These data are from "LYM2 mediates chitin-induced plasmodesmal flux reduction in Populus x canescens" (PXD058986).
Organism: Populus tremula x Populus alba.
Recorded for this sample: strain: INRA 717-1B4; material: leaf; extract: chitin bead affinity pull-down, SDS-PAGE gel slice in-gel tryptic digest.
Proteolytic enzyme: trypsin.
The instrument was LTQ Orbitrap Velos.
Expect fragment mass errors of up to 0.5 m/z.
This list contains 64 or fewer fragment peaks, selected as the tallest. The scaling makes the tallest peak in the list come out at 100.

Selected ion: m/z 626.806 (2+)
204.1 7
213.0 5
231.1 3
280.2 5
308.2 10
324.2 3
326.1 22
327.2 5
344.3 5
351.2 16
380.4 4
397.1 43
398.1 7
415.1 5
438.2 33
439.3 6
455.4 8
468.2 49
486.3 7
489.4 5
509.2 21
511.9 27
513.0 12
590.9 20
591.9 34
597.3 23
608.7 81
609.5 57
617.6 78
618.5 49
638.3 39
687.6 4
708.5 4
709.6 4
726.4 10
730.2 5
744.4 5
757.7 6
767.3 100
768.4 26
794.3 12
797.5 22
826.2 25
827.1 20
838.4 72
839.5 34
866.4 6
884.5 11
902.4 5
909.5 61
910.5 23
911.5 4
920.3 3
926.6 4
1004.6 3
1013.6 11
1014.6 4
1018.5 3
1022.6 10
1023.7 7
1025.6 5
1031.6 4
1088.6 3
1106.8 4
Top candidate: ETIAAEEASFGK (confident, 99%)
Modifications: none | Formula: C54H85N13O21 | Calculated monoisotopic mass: 1251.5983 Da | Matched intensity: 66% | Backbone bonds with an ion: 9 of 11 | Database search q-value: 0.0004 | Neutral mass: 1251.597 Da | Residues whose order the peaks leave open: E1-T2, G11-K12
Annotation: 204.1 [y2], 213.0 [b2-H2O], 231.1 [b2], 326.1 [b3-H2O], 344.3 [b3], 351.2 [y3], 397.1 [b4-H2O], 398.1 [b4-H2O iso1], 415.1 [b4], 438.2 [y4], 439.3 [y4 iso1], 455.4 [y9++], 468.2 [b5-H2O], 486.3 [b5], 509.2 [y5], 511.9 [y10++], 597.3 [b6-H2O], 617.6 [p-H2O++], 638.3 [y6], 726.4 [b7-H2O], 744.4 [b7], 767.3 [y7], 768.4 [y7 iso1], 797.5 [b8-H2O], 838.4 [y8], 839.5 [y8 iso1], 884.5 [b9-H2O], 902.4 [b9], 909.5 [y9], 910.5 [y9 iso1], 1004.6 [y10-H2O], 1022.6 [y10], 1023.7 [y10 iso1], 1031.6 [b10-H2O], 1088.6 [b11-H2O]